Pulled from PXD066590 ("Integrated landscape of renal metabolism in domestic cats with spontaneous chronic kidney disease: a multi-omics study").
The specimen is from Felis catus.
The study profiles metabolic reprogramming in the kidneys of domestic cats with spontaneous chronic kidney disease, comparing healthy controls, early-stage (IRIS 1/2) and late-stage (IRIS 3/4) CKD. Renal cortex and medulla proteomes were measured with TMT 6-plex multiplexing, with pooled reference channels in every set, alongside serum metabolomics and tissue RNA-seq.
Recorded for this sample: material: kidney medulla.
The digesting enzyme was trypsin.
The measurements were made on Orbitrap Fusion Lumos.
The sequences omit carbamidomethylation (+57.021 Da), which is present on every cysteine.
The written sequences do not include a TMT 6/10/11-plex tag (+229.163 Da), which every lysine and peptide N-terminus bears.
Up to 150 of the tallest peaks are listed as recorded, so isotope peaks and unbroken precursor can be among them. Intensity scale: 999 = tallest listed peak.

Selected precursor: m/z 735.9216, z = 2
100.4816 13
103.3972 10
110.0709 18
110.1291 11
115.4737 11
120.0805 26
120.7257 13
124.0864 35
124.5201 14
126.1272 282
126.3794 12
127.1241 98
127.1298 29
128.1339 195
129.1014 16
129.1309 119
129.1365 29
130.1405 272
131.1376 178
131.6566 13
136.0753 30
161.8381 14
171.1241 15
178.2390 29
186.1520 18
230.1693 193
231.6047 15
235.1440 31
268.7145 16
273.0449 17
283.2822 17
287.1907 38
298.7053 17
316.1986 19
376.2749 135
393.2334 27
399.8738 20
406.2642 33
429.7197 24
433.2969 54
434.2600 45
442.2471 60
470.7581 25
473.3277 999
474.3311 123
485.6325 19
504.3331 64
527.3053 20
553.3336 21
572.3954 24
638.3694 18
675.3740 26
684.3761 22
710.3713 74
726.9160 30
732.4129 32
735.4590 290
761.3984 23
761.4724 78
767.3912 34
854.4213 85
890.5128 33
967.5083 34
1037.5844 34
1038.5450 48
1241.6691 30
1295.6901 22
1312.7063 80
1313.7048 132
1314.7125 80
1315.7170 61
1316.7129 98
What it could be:
#1 GFFEGSIAGK, 99%
Modified residues: only the fixed ones; Explained intensity: 46%; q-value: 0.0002; Precursor neutral mass: 1469.829 Da; Stretches of unproven order: none
Peak annotations:
- 376.2749: y1
- 433.2969: y2
- 504.3331: y3
- 761.4724: y6
- 890.5128: y7
- 1037.5844: y8
- 287.1907: b1
- 434.2600: b2
- 710.3713: b4
- 767.3912: b5
- 854.4213: b6
- 967.5083: b7
- 1038.5450: b8
- 406.2642: a2
- 553.3336: a3
- 726.9160: precursor-H2O++
- 120.0805: imm. F
- 230.1693: cleaved tag
- 126.1272: tag reporter
- 127.1241: tag reporter
- 127.1298: tag reporter
- 128.1339: tag reporter
- 129.1309: tag reporter
- 129.1365: tag reporter
- 130.1405: tag reporter
- 131.1376: tag reporter